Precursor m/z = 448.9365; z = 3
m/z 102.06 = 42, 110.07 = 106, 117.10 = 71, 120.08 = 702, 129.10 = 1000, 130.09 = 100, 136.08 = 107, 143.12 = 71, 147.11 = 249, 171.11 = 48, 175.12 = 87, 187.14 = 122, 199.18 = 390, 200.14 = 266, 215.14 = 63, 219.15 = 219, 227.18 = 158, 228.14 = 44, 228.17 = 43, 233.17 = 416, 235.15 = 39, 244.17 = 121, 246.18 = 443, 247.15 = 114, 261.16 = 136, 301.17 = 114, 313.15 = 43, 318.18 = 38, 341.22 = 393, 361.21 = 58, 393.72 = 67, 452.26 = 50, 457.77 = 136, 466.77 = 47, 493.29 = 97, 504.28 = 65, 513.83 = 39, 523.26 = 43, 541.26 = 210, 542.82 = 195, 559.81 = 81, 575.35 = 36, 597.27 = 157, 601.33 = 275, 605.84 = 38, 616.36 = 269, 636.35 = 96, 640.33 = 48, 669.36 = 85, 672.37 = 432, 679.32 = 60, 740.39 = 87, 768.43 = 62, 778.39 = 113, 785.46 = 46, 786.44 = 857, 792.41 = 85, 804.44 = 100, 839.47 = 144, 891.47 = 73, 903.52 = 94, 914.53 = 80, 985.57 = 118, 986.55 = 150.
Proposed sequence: IFVAKPNTIDVK
Reliability: 0.99
Modified residues: none
Formula: C63H105N15O17
Precursor error: +4.7 ppm
Share of listed intensity explained: 52%
Backbone bonds with an ion: 9 of 11
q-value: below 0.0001
Protein: Capsular polysaccharide biosynthesis protein CapD (DEACI_0264, A0A8S0W1N8)
Residues the ladder does not order: P6-N7, T8-I9
Marked peaks: [(120.08, "immonium F"), (129.10, "y(1)-H2O"), (130.09, "y(1)-NH3"), (147.11, "y(1)"), (228.17, "y(2)-H2O"), (233.17, "a(2)"), (246.18, "y(2)"), (261.16, "b(2)"), (313.15, "int(PNT)"), (318.18, "int(FVA)"), (361.21, "y(3)"), (393.72, "y(7)^2"), (457.77, "y(8)^2"), (493.29, "y(9)^2"), (541.26, "int(PNTID)"), (542.82, "y(10)^2"), (575.35, "y(5)"), (616.36, "y(11)^2"), (640.33, "int(PNTIDV)"), (768.43, "y(7)-H2O"), (786.44, "y(7)"), (914.53, "y(8)"), (985.57, "y(9)")]

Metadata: Origin (species): Acididesulfobacillus acetoxydans. The sample: strain: DSM 29876; material: cells; medium: anoxic basal medium with glycerol and yeast extract; time: mid-exponential phase; treatment: nitrate as electron acceptor (20 mM nitrate). The proteins had been digested by trypsin. Spectra from Orbitrap Exploris 480, fragmentation method HCD.